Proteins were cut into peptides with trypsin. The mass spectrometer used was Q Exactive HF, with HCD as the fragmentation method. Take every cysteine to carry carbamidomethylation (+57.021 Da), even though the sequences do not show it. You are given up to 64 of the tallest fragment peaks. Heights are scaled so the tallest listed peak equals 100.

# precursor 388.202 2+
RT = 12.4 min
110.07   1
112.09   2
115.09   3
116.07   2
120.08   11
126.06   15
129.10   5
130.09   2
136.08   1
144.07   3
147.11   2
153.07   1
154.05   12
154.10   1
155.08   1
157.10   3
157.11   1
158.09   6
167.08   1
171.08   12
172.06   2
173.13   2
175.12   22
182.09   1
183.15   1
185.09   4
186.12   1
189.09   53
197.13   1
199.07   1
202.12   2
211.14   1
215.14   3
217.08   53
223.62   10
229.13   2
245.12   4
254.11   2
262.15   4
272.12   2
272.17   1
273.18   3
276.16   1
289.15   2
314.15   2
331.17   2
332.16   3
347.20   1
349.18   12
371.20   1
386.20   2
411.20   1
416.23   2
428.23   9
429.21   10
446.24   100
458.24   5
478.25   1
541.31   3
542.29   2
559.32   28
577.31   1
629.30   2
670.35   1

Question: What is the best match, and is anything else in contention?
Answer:
1. SELPSSR - high

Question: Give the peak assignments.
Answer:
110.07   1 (unassigned)
112.09   2 (immonium R-NH3)
115.09   3 (unassigned)
116.07   2 (unassigned)
120.08   11 (unassigned)
126.06   15 (unassigned)
129.10   5 (unassigned)
130.09   2 (unassigned)
136.08   1 (unassigned)
144.07   3 (unassigned)
147.11   2 (unassigned)
153.07   1 (unassigned)
154.05   12 (unassigned)
154.10   1 (unassigned)
155.08   1 (unassigned)
157.10   3 (PS-CO internal)
157.11   1 (y1-H2O)
158.09   6 (y1-NH3)
167.08   1 (PS-H2O internal)
171.08   12 (unassigned)
172.06   2 (unassigned)
173.13   2 (unassigned)
175.12   22 (y1)
182.09   1 (unassigned)
183.15   1 (LP-CO internal)
185.09   4 (PS internal)
186.12   1 (unassigned)
189.09   53 (a2)
197.13   1 (unassigned)
199.07   1 (b2-H2O)
202.12   2 (unassigned)
211.14   1 (LP internal)
215.14   3 (unassigned)
217.08   53 (b2)
223.62   10 (y4++)
229.13   2 (unassigned)
245.12   4 (y2-NH3)
254.11   2 (PSS-H2O internal)
262.15   4 (y2)
272.12   2 (PSS internal)
272.17   1 (unassigned)
273.18   3 (unassigned)
276.16   1 (unassigned)
289.15   2 (unassigned)
314.15   2 (unassigned)
331.17   2 (y3-H2O)
332.16   3 (y3-NH3)
347.20   1 (unassigned)
349.18   12 (y3)
371.20   1 (unassigned)
386.20   2 (unassigned)
411.20   1 (unassigned)
416.23   2 (unassigned)
428.23   9 (y4-H2O)
429.21   10 (y4-NH3)
446.24   100 (y4)
458.24   5 (unassigned)
478.25   1 (unassigned)
541.31   3 (y5-H2O)
542.29   2 (y5-NH3)
559.32   28 (y5)
577.31   1 (unassigned)
629.30   2 (unassigned)
670.35   1 (y6-H2O)

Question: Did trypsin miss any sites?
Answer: Zero missed sites.

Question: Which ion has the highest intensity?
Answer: The m/z 446.24 peak is y4, meaning the last 4 residues (PSSR), charge 1+.

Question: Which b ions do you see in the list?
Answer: b2.

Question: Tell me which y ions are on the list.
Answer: y1, y2, y3, y4 and y5.